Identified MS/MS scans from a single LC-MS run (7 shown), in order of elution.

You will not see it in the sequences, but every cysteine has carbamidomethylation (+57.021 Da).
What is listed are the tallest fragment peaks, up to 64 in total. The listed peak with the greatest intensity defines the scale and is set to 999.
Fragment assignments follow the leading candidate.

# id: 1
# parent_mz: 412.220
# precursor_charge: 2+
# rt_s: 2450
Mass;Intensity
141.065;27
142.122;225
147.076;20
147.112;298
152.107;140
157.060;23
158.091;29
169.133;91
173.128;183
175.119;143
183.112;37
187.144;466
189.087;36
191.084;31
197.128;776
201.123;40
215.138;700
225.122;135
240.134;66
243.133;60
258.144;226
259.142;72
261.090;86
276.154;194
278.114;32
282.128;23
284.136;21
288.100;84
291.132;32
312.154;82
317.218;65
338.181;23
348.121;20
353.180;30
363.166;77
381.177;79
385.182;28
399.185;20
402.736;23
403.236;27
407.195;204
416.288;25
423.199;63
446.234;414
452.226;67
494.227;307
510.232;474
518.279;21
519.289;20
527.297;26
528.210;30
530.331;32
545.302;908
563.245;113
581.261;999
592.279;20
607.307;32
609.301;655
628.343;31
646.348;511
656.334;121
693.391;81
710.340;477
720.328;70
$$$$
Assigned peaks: 158.091 is y1-17 | 175.119 is y1 | 187.144 is a2 | 197.128 is b2-18 | 215.138 is b2 | 259.142 is y2-17 | 423.199 is y3 | 446.234 is y4-64 | 510.232 is y4 | 545.302 is y5-64 | 592.279 is y5-17 | 609.301 is y5 | 646.348 is y6-64
Peptide: LTVSM[Oxidation]TR (confident)

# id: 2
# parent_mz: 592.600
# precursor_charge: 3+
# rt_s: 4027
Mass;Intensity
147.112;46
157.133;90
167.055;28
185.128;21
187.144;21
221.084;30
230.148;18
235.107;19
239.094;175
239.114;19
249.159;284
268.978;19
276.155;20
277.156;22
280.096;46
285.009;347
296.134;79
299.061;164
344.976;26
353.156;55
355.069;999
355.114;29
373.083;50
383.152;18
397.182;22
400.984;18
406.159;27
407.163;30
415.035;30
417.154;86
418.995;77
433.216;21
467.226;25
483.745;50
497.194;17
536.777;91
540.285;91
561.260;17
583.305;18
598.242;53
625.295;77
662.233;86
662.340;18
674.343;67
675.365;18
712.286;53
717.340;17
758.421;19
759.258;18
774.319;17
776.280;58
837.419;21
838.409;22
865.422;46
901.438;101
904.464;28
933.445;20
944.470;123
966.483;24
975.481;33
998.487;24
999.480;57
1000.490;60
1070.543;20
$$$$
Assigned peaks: 249.159 is a2 | 277.156 is b2 | 280.096 is y2 | 353.156 is y3-64 | 417.154 is y3 | 598.242 is y6-64 | 662.233 is y6 | 712.286 is y7-64 | 759.258 is y7-17 | 776.280 is y7 | 901.438 is b8
Peptide: YITGHTLDVNGGMHM[Oxidation]N (fairly confident)

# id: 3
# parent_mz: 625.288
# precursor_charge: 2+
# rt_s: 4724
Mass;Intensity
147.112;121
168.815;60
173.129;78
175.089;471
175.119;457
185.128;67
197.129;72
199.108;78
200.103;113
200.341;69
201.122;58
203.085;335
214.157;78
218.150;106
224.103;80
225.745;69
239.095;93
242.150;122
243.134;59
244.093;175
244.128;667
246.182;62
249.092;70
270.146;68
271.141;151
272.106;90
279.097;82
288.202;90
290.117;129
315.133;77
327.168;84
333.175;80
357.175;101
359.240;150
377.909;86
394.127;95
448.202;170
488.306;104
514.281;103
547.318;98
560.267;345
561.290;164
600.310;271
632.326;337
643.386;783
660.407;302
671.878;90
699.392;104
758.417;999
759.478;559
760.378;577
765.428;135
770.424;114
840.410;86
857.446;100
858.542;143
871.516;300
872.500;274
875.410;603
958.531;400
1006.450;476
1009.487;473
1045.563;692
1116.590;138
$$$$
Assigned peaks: 147.112 is y1 | 200.103 is GAA internal | 201.122 is y2-17 | 218.150 is y2 | 244.093 is DGA internal | 244.128 is b3 | 333.175 is y3 | 448.202 is y4 | 561.290 is y5 | 632.326 is y6 | 760.378 is y8 | 875.410 is y9 | 1006.450 is y10
Peptide: SGVMDGAALDDAK (confident)
Looks chimeric with: MASSLDGQVALR, 2+, precursor 624.32. Ions: 175.119 is y1 | 203.085 is b2 | 288.202 is y2 | 290.117 is b3 | 359.240 is y3 | 643.386 is y6 | 758.417 is y7 | 958.531 is y9 | 1045.563 is y10

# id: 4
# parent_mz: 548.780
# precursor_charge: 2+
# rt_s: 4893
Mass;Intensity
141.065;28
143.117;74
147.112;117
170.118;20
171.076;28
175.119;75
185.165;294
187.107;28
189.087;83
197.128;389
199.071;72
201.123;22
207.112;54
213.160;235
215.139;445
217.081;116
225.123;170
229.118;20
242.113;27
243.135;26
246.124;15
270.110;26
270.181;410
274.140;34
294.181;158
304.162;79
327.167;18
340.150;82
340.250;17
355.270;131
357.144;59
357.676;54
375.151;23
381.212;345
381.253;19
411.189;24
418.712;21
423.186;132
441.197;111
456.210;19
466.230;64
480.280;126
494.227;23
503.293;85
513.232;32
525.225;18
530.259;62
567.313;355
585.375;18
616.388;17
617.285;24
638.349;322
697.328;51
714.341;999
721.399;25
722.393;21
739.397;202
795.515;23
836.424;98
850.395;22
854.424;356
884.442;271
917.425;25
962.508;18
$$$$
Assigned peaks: 147.112 is y1 | 187.107 is SV internal | 189.087 is DT-28 internal | 199.071 is DT-18 internal | 201.123 is LD-28 internal | 215.139 is a2 | 217.081 is DT internal | 225.123 is b2-18 | 229.118 is LD internal | 243.135 is b2 | 274.140 is SVS internal | 294.181 is y2 | 340.150 is b3-18 | 375.151 is DTAS internal | 381.212 is y3 | 418.712 is y8-18^2+ | 441.197 is b4-18 | 480.280 is y4 | 567.313 is y5 | 638.349 is y6 | 739.397 is y7 | 854.424 is y8
Peptide: ELDTASVSFK (confident)
Looks chimeric with: LVGIPSPEER, 2+, precursor 548.80. Ions: 175.119 is y1 | 213.160 is b2 | 270.181 is b3 | 304.162 is y2 | 530.259 is y4 | 617.285 is y5 | 714.341 is y6 | 884.442 is y8

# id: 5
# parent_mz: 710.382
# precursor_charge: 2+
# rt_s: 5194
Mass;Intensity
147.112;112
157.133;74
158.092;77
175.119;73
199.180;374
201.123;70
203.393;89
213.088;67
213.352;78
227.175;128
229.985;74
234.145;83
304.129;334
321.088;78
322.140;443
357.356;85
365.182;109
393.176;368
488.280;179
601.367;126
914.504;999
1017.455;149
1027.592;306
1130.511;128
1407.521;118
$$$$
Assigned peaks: 147.112 is y1 | 304.129 is b3-18 | 322.140 is b3 | 365.182 is a4 | 393.176 is b4 | 488.280 is y5 | 601.367 is y6 | 914.504 is y9 | 1027.592 is y10
Peptide: ASYAIGQQIGGNLK (fairly confident)

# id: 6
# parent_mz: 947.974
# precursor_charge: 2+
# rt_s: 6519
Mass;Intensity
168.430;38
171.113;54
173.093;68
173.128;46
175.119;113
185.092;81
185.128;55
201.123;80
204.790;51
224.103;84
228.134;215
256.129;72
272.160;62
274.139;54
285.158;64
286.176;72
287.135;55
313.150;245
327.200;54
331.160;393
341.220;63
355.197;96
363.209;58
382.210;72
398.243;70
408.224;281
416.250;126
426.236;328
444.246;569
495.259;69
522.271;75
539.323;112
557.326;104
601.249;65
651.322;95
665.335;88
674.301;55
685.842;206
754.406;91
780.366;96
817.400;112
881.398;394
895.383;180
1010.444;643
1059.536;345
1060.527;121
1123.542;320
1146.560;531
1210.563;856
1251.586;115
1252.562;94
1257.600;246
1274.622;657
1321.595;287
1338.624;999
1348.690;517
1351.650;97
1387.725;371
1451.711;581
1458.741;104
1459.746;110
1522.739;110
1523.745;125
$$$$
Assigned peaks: 171.113 is b2 | 173.093 is TA internal | 173.128 is SI-28 internal | 175.119 is y1 | 185.128 is AI internal | 201.123 is SI internal | 256.129 is TTA-18 internal | 272.160 is b3 | 274.139 is TTA internal | 286.176 is TAI internal | 331.160 is GTTA internal | 355.197 is b4-18 | 416.250 is a5 | 426.236 is b5-18 | 444.246 is b5 | 522.271 is y4 | 539.323 is b6-18 | 557.326 is b6 | 651.322 is y5 | 754.406 is b8-18 | 780.366 is y6 | 881.398 is y7 | 1010.444 is y8 | 1059.536 is y9-64 | 1123.542 is y9 | 1146.560 is y10-64 | 1210.563 is y10 | 1274.622 is y11-64 | 1321.595 is y11-17 | 1338.624 is y11 | 1451.711 is y12 | 1458.741 is y13-64 | 1459.746 is y13-64 isotope | 1522.739 is y13 | 1523.745 is y13 isotope
Peptide: IGTTAIQSIETEESM[Oxidation]IR (confident)

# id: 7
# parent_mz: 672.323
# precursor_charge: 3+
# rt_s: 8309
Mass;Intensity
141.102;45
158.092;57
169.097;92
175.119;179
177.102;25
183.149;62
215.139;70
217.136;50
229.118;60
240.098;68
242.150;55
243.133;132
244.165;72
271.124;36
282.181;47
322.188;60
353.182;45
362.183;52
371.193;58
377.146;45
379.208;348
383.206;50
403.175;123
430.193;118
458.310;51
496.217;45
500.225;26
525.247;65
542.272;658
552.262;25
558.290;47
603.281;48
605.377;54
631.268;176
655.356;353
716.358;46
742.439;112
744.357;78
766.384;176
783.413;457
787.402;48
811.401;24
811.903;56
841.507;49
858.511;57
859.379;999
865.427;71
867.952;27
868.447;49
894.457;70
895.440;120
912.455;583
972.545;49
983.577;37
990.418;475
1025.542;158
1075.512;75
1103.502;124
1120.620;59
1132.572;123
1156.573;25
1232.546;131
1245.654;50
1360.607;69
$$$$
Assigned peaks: 158.092 is y1-17 | 175.119 is y1 | 215.139 is LE-28 internal | 229.118 is LD internal | 242.150 is QL internal | 243.133 is LE internal | 271.124 is b2-17 | 322.188 is y2 | 353.182 is LEQ-18 internal | 362.183 is y3-17 | 371.193 is LEQ internal | 379.208 is y3 | 403.175 is b3 | 430.193 is b7^2+ | 500.225 is b4 | 525.247 is y4-17 | 542.272 is y4 | 631.268 is b5 | 655.356 is y5 | 716.358 is a6 | 744.357 is b6 | 766.384 is y6-17 | 783.413 is y6 | 859.379 is b7 | 912.455 is y7 | 990.418 is b8 | 1025.542 is y8 | 1075.512 is a9 | 1103.502 is b9 | 1156.573 is y9 | 1232.546 is b10 | 1360.607 is b11
Peptide: MRDPMLDMLEQLYGFR (confident)

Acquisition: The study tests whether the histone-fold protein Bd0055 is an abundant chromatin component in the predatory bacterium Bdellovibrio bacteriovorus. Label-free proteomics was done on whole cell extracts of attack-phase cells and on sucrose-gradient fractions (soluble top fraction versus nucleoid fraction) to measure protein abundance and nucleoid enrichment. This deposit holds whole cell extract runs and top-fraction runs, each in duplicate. The sample: organism: Bdellovibrio bacteriovorus; material: cells; extract: whole cell extract; method: Q Exactive, HCD, 120 min gradient. Cleaved with trypsin. Fragmented by HCD.